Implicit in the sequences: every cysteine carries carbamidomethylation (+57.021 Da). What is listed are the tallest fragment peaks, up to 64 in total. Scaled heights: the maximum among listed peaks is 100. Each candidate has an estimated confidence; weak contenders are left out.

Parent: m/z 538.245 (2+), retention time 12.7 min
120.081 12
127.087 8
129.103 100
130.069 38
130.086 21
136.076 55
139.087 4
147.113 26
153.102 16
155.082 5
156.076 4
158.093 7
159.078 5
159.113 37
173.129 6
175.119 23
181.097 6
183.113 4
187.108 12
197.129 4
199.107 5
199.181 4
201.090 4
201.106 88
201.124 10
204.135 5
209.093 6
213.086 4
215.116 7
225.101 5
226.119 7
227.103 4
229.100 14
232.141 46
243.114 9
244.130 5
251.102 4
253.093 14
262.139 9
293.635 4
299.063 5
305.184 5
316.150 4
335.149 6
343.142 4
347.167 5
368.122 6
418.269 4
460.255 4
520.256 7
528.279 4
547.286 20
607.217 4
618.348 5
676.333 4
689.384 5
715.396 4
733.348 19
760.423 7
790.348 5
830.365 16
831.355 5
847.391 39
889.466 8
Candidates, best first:
1. (+26.02)-AMNGESLDGR (confidence 85%)
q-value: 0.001 | From protein: RNA-binding protein 3 (RBM3, P98179) | Protein's organism: Homo sapiens | Stretches of unproven order: A1-M2
Fragment ions: {"y1": 175.119, "y2": 232.141, "y3": 347.167, "y4": 460.255, "y5": 547.286, "y6": 676.333, "y7": 733.348, "y8": 847.391, "b2": 229.100, "b3": 343.142, "y1-NH3": 158.093, "y2-NH3": 215.116, "y8-NH3": 830.365, "a2": 201.106, "int(SLD)": 316.150}

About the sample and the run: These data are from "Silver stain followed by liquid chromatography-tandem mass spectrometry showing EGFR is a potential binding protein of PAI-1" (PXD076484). The sample under study is from Homo sapiens. Conditions of this sample: strain: Panc-1; material: pancreatic ductal adenocarcinoma cells; treatment: pull-down with bait Flag-PAI-1; extract: anti-Flag immunoprecipitate. Digest: trypsin. These are HCD spectra acquired on Q Exactive Plus.